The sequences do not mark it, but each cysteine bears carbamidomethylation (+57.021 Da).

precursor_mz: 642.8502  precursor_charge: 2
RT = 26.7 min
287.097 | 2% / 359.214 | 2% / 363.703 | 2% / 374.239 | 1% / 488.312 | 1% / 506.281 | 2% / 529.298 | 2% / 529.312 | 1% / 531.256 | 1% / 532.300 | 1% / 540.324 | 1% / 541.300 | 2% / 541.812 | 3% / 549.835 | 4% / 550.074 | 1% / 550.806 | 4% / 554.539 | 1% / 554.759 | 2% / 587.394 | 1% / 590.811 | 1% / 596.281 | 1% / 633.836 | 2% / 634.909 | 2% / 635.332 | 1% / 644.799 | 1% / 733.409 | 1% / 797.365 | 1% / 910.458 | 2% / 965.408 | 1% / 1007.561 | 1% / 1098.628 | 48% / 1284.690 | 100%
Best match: ADPEREVIISR (90%)
Mods: none
Monoisotopic mass: 1283.6834 Da
Share of listed intensity explained: 80%
Cleavages seen: 4 of 10
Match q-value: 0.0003
Neutral mass: 1283.686 Da
Marked peaks:
* 488.312 = y4
* 541.300 = y9-17^2+
* 587.394 = y5
* 633.836 = prec-18^2+
* 797.365 = b7
* 910.458 = b8
* 1098.628 = y9
* 1284.690 = prec

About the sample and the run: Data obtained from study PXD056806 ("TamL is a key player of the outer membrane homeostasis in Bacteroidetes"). The sample under study is from Flavobacterium johnsoniae. Recorded for this sample: medium: CYE medium. Protein digestion was performed with trypsin. Source instrument: timsTOF Pro.